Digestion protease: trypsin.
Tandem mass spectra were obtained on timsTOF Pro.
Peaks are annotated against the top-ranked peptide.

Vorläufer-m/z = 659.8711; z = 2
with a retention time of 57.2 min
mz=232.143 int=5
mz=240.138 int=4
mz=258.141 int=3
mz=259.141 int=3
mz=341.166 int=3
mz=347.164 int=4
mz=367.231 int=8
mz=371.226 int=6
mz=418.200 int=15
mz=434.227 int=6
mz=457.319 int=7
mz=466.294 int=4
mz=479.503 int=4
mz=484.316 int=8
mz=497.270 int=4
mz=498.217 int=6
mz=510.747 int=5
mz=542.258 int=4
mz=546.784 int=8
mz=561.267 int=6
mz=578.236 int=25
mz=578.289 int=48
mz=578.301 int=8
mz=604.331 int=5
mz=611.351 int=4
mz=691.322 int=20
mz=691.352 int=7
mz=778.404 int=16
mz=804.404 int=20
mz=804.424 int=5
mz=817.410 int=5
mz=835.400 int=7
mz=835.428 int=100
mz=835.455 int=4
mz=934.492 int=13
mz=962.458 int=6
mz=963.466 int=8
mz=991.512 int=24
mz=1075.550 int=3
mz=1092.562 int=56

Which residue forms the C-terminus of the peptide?
Arginine, i.e. R.

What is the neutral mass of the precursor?
The expression (m/z − 1.00728) × 2 evaluates to 1317.728 Da.

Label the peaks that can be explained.
mz,ion
578.289,y6
778.404,y8
835.428,y9
934.492,y10
991.512,y11
1092.562,y12
546.784,y12++
484.316,b5
259.141,y2-NH3
561.267,y6-NH3
817.410,y9-H2O
367.231,b4-H2O
371.226,int(ITGV)

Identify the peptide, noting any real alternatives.
LITGVGSIGSSATR (very high, 99%)
Probable co-eluting peptide: LDEGTIIC[Carbamidomethyl]ADGR, charge 2, m/z 660.32; its peaks: y3 347.164, y4 418.200, y5 578.236, y6 691.322, y7 804.404